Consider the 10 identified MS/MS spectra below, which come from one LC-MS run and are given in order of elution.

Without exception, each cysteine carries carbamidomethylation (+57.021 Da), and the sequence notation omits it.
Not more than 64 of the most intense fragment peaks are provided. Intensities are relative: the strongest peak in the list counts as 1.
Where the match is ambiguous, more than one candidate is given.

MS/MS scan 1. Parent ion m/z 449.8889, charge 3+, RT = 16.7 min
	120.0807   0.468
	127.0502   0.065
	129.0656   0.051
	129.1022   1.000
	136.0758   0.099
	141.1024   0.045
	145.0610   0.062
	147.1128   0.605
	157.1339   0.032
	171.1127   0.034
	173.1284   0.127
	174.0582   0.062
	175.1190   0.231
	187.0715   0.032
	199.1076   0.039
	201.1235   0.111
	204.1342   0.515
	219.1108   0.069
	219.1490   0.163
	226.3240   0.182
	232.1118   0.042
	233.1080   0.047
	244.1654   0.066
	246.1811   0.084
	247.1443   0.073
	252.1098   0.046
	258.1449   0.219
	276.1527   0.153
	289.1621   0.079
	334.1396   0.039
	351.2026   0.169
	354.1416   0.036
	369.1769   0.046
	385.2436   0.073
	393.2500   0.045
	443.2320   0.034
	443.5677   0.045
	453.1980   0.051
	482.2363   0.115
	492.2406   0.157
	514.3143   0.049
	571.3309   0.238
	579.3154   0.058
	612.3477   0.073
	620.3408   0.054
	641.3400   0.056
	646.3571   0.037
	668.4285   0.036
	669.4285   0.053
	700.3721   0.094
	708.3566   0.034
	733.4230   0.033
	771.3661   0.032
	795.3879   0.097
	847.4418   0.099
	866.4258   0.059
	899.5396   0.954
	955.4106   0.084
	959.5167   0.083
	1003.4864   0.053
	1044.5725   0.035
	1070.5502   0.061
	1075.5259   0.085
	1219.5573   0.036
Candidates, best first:
1. KSEHASEGEFVK	99%
Elemental formula: C58H90N16O21 | Species: Rattus norvegicus
Peak annotations:
120.0807,imm(F)
129.1022,y1-H2O
147.1128,y1
199.1076,b2-NH3
233.1080,b4-NH3++
246.1811,y2
334.1396,int GEF
354.1416,int SEH
393.2500,y3
482.2363,b4
579.3154,y5
708.3566,y6
795.3879,y7
866.4258,y8
955.4106,b9
1003.4864,y9
1219.5573,y11
Likely interfering peptide: EKEPELKSETR (3+), giving y1 175.1190, b2 258.1449, y4 492.2406, y5 620.3408, y6 733.4230, y8 959.5167

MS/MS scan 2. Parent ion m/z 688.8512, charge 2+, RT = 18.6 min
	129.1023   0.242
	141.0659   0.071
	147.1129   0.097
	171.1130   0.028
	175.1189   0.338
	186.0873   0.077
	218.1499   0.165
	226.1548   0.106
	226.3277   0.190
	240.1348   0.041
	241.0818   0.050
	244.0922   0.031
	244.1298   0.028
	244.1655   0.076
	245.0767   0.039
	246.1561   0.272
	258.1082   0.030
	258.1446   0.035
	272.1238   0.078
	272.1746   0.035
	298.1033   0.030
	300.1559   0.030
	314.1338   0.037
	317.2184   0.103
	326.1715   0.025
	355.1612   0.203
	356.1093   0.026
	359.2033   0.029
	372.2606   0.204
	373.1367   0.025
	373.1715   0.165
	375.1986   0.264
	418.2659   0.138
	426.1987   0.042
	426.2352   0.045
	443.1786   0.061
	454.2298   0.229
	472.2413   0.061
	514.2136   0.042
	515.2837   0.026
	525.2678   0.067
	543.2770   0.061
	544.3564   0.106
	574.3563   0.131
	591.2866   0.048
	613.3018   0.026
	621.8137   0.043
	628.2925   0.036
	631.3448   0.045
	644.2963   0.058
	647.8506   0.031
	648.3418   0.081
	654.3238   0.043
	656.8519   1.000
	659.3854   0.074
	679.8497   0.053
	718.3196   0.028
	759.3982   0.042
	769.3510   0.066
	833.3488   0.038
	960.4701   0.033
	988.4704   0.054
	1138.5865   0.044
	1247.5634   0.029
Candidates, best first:
1. LM(+15.99)RDADDLQKR	90%
Elemental formula: C55H97N19O20S
Peak annotations:
175.1189,y1
544.3564,y4
654.3238,b6-CH4SO
656.8519,p-CH4SO++
659.3854,y5
679.8497,p-H2O++
718.3196,b6
769.3510,b7-CH4SO
833.3488,b7
960.4701,y8
1138.5865,b10-CH4SO
Likely interfering peptide: ANEEDEQEEGGDGASGDPKK (3+), giving y1 147.1129, b2 186.0873, y3 372.2606, y6 631.3448, y8 759.3982, y11 988.4704

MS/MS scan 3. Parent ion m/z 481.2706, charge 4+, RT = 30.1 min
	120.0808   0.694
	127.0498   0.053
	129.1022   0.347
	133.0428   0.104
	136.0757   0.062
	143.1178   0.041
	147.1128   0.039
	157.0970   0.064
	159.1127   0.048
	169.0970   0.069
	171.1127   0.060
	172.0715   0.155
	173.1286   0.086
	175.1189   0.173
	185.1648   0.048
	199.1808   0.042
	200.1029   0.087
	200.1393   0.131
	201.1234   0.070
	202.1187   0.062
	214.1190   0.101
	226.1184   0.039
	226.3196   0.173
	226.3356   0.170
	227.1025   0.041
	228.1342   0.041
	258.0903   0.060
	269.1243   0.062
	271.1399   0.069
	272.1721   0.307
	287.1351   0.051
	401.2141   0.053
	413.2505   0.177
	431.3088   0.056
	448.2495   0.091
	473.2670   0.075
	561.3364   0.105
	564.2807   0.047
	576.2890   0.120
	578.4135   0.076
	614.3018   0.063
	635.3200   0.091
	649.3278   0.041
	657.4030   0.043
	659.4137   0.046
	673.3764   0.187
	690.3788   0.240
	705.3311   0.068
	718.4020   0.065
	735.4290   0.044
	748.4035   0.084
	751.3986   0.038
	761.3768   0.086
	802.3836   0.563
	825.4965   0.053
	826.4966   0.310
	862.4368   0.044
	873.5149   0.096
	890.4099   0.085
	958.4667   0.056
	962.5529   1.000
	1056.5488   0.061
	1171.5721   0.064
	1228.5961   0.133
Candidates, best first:
1. KKHVLSGTLGVPEHTYR	90%
Elemental formula: C86H140N26O24 | Species: Rattus norvegicus
Peak annotations:
129.1022,b2++
136.0757,imm(Y)
175.1189,y1
576.2890,y4
705.3311,y5
802.3836,y6
958.4667,y8

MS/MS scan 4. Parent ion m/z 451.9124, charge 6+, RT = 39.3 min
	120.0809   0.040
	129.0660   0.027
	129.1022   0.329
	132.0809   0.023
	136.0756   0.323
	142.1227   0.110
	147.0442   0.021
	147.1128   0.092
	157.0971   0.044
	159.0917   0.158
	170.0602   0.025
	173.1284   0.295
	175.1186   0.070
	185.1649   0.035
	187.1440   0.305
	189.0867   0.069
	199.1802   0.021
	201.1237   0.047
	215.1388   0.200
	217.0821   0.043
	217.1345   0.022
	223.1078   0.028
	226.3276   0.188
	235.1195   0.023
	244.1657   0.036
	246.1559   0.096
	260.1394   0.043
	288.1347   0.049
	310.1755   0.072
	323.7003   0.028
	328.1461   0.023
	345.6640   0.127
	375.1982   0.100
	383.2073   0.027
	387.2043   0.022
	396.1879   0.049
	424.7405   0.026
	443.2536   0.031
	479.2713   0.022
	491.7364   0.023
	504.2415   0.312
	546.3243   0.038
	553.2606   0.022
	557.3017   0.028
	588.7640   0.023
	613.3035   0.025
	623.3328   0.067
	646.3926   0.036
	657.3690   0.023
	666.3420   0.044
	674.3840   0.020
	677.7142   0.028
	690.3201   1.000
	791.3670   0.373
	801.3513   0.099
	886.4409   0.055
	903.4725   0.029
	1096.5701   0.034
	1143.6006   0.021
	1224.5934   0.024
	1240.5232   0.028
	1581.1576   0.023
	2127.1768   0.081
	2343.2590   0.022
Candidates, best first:
1. SLYSEPFKESPKVEKPSVQSSKPK	90%
Elemental formula: C122H196N30O39 | Species: Rattus norvegicus
Peak annotations:
120.0809,imm(F)
129.1022,y1-H2O
136.0756,imm(Y)
147.1128,y1
173.1284,a2
201.1237,b2
244.1657,y2
479.2713,y9++
546.3243,y5
657.3690,y12++
674.3840,y6
2127.1768,y19
2343.2590,y21
Likely interfering peptide: LTWEEAR (2+), giving y1 175.1186, b2 215.1388, y2 246.1559, y3 375.1982, y4 504.2415, y5 690.3201, y6 791.3670

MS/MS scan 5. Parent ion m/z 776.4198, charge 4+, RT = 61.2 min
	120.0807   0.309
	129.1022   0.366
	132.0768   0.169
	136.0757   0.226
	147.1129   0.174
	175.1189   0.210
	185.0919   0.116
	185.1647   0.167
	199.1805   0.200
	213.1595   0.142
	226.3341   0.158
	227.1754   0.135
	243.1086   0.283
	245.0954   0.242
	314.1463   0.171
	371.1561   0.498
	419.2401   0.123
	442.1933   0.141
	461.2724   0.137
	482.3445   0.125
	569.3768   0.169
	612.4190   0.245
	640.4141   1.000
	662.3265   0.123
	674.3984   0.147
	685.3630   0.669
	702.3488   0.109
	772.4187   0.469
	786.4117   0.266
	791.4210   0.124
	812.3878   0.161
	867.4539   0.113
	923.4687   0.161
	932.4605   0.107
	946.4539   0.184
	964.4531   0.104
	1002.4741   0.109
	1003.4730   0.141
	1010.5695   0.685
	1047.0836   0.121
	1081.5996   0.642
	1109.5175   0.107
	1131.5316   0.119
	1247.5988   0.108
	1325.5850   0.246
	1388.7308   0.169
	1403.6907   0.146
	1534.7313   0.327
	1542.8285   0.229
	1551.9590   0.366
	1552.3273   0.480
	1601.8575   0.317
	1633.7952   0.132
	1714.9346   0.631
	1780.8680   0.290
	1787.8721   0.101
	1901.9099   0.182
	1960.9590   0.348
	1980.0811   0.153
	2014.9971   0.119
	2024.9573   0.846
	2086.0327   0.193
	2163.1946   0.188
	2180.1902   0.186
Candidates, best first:
1. AHRPTLDALREQAAALPPALSHTPEVQGR	90%
Elemental formula: C134H220N44O41 | Species: Rattus norvegicus
Peak annotations:
175.1189,y1
685.3630,y6
786.4117,y7
791.4210,b7
923.4687,y8
1047.0836,b20++
1081.5996,b21-H2O++
1388.7308,b12
1601.8575,b15
1714.9346,b16
1980.0811,b19
2180.1902,b21
Likely interfering peptide: RVIISAPSADAPMFVM(+15.99)GVNHEKYDNSLK (4+), giving y1 147.1129, y4 461.2724, b4 482.3445, b5 569.3768, b6 640.4141, y7 867.4539, b10 1010.5695, y10 1247.5988, y12 1403.6907, y17 2024.9573

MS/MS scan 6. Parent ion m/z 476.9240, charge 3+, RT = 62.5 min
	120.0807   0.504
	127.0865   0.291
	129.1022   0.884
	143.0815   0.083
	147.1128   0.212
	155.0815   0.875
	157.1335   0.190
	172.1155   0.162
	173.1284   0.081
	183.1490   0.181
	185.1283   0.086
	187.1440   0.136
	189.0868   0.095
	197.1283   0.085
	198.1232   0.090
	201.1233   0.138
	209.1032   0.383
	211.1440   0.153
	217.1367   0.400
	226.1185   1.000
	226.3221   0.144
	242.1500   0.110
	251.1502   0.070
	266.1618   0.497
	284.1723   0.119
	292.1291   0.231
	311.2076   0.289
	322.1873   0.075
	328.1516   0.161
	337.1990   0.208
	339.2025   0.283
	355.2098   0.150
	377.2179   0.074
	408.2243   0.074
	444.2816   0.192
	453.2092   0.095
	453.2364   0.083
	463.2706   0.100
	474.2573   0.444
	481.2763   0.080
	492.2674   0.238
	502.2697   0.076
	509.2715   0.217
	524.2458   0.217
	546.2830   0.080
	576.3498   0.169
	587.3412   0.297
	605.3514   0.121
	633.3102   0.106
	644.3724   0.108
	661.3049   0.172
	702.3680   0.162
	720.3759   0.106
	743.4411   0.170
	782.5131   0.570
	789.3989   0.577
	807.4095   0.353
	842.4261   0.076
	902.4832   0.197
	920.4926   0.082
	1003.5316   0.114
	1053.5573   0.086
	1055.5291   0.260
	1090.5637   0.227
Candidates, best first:
1. QPLSVSDRHVYK	90%
Elemental formula: C63H101N19O19
Peak annotations:
129.1022,y1-H2O
147.1128,y1
198.1232,a2
226.1185,b2
311.2076,a3
339.2025,b3
408.2243,b4-H2O
502.2697,y8++
1003.5316,y8
1090.5637,y9

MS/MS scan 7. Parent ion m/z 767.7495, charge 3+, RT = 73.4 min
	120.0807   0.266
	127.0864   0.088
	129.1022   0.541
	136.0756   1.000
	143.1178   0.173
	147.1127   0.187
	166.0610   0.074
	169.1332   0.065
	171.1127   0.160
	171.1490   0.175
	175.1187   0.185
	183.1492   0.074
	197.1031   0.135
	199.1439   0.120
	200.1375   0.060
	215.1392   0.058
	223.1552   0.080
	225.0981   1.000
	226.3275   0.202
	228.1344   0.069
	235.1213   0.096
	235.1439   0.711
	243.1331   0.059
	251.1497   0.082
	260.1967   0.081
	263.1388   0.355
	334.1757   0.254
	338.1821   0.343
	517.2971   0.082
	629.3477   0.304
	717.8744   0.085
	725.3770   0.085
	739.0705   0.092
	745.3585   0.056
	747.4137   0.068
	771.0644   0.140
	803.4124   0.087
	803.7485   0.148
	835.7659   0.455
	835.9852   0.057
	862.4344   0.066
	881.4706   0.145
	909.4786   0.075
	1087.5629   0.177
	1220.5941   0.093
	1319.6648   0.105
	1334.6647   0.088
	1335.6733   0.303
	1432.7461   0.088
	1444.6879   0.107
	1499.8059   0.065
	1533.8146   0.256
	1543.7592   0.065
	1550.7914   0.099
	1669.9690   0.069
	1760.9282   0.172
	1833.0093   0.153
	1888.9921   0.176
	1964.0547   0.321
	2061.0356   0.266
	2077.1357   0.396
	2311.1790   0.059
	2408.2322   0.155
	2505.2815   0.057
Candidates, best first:
1. SHLMYAVREEVEVLKEQIK	99%
Elemental formula: C102H169N27O31S
Peak annotations:
129.1022,y1-H2O
136.0756,imm(Y)
147.1127,y1
197.1031,a2
225.0981,b2
260.1967,y2
338.1821,b3
517.2971,y4
1444.6879,b12
1543.7592,b13
1833.0093,y15
1964.0547,y16
2077.1357,y17
Likely interfering peptide: YVAVMPPHIGDQPLTGAYTVTLDGRGPSR (4+), giving y1 175.1187, b2 263.1388, b3 334.1757, y6 629.3477, y15 1550.7914, y17 1760.9282, y18 1888.9921, y20 2061.0356, y22 2311.1790, y23 2408.2322, y24 2505.2815

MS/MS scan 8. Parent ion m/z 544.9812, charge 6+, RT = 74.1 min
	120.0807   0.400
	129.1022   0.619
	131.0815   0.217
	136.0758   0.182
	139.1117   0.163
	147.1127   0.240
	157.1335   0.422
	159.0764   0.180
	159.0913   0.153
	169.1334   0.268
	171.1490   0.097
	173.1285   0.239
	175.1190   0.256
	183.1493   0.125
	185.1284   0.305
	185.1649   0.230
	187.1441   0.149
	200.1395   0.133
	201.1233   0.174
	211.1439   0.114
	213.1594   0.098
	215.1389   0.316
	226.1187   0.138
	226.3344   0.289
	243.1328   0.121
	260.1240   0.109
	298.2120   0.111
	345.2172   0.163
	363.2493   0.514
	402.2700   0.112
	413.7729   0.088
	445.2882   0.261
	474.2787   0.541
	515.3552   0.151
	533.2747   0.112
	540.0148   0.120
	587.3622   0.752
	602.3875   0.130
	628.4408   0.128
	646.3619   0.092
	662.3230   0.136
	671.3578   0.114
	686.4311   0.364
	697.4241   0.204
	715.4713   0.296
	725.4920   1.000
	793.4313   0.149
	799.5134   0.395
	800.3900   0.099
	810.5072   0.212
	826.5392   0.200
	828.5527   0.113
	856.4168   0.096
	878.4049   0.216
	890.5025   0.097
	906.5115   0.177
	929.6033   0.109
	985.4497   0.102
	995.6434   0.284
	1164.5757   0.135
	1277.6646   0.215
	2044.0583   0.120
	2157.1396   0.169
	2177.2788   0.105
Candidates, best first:
1. IEASRNELHNLLDKPQLQGIPVLVLGNKR	90%
Elemental formula: C144H246N44O42 | Species: Rattus norvegicus
Peak annotations:
175.1190,y1
215.1389,a2
243.1328,b2
474.2787,y4
587.3622,y5
686.4311,y6
799.5134,y7
800.3900,b7
995.6434,y9
1164.5757,b10
1277.6646,b11
2157.1396,b19

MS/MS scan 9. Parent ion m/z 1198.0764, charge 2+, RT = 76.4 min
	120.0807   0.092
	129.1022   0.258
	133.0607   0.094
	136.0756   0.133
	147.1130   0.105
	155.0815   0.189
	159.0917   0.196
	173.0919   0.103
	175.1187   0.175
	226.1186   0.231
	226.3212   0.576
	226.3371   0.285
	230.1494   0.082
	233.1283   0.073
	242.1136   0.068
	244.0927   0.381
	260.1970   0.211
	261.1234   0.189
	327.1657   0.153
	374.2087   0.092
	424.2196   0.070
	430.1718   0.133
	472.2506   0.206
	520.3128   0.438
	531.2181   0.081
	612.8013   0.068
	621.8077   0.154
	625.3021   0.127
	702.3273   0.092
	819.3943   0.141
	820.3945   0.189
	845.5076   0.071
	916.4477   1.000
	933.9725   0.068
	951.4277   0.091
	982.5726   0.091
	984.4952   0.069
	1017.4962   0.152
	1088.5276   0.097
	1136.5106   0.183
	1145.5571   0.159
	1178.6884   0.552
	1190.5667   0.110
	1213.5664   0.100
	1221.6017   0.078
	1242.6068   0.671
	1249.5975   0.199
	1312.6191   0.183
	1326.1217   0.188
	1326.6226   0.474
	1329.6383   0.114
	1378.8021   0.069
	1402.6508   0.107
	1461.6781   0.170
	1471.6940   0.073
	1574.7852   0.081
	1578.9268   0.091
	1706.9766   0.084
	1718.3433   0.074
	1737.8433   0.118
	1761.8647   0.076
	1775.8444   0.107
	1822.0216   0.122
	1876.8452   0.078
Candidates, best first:
1. DQWTKYEEDKFYLEPYLK	90%
Elemental formula: C114H159N23O34
Peak annotations:
120.0807,imm(F)
129.1022,y1-H2O
136.0756,imm(Y)
147.1130,y1
159.0917,imm(W)
244.0927,b2
260.1970,y2
430.1718,b3
520.3128,y4
531.2181,b4
951.4277,b7

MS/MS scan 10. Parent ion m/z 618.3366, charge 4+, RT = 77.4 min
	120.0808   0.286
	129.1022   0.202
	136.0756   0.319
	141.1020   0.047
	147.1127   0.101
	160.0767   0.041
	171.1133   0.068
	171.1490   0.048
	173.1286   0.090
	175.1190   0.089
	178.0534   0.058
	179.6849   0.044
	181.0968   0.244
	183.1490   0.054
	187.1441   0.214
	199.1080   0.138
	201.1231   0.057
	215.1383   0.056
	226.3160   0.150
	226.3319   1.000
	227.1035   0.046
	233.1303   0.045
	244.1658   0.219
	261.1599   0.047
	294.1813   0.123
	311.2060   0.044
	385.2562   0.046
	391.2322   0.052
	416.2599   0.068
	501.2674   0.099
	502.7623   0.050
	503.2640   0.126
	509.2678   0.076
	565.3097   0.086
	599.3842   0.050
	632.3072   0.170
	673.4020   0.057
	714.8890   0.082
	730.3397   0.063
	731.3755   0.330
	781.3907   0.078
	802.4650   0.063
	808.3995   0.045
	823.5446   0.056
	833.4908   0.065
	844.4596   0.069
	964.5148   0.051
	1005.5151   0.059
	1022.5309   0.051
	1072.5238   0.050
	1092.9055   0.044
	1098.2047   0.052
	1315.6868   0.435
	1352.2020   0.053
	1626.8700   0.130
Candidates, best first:
1. KGESVMVLPTLPEEEAKQLFPK	90%
Elemental formula: C112H184N26O34S | Species: Rattus norvegicus
Peak annotations:
120.0808,imm(F)
129.1022,y1-H2O
147.1127,y1
244.1658,y2
391.2322,y3
416.2599,y7++
501.2674,b5
632.3072,b6
714.8890,y12++
731.3755,b7
844.4596,b8
1315.6868,y11
1626.8700,y14

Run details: Taxonomy: Rattus norvegicus. Sample conditions: strain: Brown Norway; material: visual cortex; treatment: orchiectomy. Digestion of the proteins employed trypsin. MS/MS acquired on Orbitrap Exploris 480.